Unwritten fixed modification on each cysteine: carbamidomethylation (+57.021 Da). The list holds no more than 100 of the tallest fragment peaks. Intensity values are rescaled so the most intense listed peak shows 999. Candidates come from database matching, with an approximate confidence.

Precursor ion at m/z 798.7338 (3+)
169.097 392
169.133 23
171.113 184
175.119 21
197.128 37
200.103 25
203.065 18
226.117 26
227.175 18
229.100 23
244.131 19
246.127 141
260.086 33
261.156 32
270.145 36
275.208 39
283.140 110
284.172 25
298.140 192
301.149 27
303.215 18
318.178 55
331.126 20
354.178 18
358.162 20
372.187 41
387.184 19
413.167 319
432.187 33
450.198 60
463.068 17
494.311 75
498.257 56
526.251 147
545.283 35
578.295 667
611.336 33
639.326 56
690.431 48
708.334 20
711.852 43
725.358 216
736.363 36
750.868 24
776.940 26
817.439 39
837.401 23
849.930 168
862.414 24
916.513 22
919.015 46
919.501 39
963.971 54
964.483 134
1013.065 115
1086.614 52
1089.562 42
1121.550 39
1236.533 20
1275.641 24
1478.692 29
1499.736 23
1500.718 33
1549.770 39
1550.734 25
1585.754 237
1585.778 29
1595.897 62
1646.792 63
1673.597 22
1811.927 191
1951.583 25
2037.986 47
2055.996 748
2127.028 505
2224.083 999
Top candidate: AVPAEDLLYFADRAHFPYGNK [99%]
Elemental formula: C112H160N28O31
Share of listed intensity explained: 74%
Backbone bonds with an ion: 15 of 20
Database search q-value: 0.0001
Observed mass: 2393.180 Da
Residues whose order the peaks leave open: A1-V2, A11-D12, R13-A14, P17-Y18, N20-K21
Peaks accounted for: 169.097 is internal-PA | 169.133 is internal-VP-CO | 171.113 is b2 | 197.128 is internal-VP | 227.175 is internal-LL | 244.131 is y2-NH3 | 261.156 is y2 | 298.140 is internal-PAE | 301.149 is y3-NH3 | 318.178 is y3 | 358.162 is internal-EDL | 413.167 is internal-PAED | 432.187 is internal-PYGN | 526.251 is internal-PAEDL | 545.283 is y9 2+ | 578.295 is y5 | 708.334 is y6-NH3 | 711.852 is y12 2+ | 725.358 is y6 | 849.930 is y14 2+ | 862.414 is y7 | 963.971 is y16 2+ | 1089.562 is y9 | 1275.641 is y11 | 1585.754 is y13 | 1811.927 is y15 | 2037.986 is y17-H2O | 2055.996 is y17 | 2127.028 is y18 | 2224.083 is y19

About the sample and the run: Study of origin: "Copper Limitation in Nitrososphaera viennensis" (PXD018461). The origin of the sample is Nitrososphaera viennensis EN76. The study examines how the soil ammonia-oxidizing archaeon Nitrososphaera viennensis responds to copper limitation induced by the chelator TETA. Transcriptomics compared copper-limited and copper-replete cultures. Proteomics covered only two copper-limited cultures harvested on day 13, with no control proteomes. Sample conditions: strain: EN76; material: cells; treatment: copper limitation (TETA chelator); time: 13 days; extract: TRIzol protein extract. Cleavage enzyme: trypsin. Spectra from Q Exactive Plus. Note that fragments of known charge are reported as if singly charged.